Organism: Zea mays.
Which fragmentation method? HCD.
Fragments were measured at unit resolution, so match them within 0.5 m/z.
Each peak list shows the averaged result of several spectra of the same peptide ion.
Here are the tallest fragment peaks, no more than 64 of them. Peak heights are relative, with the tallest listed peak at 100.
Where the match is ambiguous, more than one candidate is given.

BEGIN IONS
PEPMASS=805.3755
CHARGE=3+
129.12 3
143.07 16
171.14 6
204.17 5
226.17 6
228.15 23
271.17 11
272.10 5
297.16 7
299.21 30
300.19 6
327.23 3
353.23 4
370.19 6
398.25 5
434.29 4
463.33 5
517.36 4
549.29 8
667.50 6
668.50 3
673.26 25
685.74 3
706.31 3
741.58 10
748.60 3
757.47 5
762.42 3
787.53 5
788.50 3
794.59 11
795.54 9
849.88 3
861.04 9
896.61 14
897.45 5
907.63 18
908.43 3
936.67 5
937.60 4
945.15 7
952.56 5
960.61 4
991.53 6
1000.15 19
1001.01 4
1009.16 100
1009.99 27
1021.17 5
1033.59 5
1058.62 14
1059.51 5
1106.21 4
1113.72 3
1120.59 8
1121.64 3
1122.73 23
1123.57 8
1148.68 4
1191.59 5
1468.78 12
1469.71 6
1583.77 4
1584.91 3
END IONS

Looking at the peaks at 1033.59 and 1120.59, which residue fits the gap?
The difference is 87.00, which corresponds to serine (S), residue mass 87.03.

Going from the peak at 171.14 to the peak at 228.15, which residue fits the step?
Peak-to-peak difference 57.01; matches glycine (G), residue mass 57.02.

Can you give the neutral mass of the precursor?
Subtract 1.00728 from the m/z and multiply the result by 3: 2413.105 Da.

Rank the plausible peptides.
AVGAVPQAHDGGYASGGWEREDGK - 99%

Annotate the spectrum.
129.12 -> y1-H2O+, 143.07 -> a2+, 171.14 -> b2+, 204.17 -> y2+, 228.15 -> b3+, 271.17 -> a4+, 299.21 -> b4+, 398.25 -> b5+, 517.36 -> y9++, 673.26 -> y19+++, 861.04 -> y16++, 896.61 -> y17++, 960.61 -> y18++, 1000.15 -> y19-H2O++, 1009.16 -> y19++, 1033.59 -> y9+, 1058.62 -> y20++, 1106.21 -> b22++, 1120.59 -> y10+, 1121.64 -> y10+ 13C, 1122.73 -> y22++, 1191.59 -> y11+, 1468.78 -> y14+, 1469.71 -> y14+ 13C, 1583.77 -> y15+, 1584.91 -> y15+ 13C

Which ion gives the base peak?
The peak at m/z 1009.16 is y19++: the last 19 residues (PQAHDGGYASGGWEREDGK), charge 2+.

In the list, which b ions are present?
b2, b3, b4, b5 and b22.